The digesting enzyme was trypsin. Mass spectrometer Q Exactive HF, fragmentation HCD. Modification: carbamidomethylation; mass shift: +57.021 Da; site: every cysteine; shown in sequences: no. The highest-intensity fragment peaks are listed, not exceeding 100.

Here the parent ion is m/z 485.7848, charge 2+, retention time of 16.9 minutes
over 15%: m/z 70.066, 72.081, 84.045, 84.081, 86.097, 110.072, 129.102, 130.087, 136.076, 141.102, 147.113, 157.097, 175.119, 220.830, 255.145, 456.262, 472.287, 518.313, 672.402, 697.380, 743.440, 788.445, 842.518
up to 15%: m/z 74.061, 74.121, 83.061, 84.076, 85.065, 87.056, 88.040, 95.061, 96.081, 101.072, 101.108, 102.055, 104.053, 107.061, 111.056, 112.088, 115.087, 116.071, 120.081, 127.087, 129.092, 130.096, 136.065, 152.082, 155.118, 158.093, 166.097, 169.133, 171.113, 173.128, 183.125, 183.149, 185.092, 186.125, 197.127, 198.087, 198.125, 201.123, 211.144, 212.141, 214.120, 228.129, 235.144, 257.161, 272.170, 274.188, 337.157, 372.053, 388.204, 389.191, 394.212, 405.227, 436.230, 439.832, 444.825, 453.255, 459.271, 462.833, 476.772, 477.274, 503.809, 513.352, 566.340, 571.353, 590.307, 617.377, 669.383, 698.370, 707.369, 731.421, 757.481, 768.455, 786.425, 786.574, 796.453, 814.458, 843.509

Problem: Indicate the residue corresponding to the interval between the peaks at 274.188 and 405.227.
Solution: Spacing 131.039 -> methionine (M), residue mass 131.040.

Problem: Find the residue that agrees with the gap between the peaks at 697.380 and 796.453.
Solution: The observed gap, 99.073, agrees with the residue mass of valine (V), 99.068.

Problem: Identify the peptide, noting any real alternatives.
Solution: (+26.02)-RGNVIMVR 85%

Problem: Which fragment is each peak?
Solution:
imm(V)	72.081
imm(L/I)	86.097
imm(N)	87.056
imm(M)	104.053
imm(R-17)	112.088
y1-17	158.093
y1	175.119
b1	183.125
y2-17	257.161
y2	274.188
b3-17	337.157
y3-17	388.204
y3	405.227
b4-17	436.230
b4	453.255
parent-18(2+)	476.772
parent-17(2+)	477.274
y4	518.313
b5	566.340
y5	617.377
a6	669.383
b6	697.380
y6	731.421
a7	768.455
y7	788.445
b7	796.453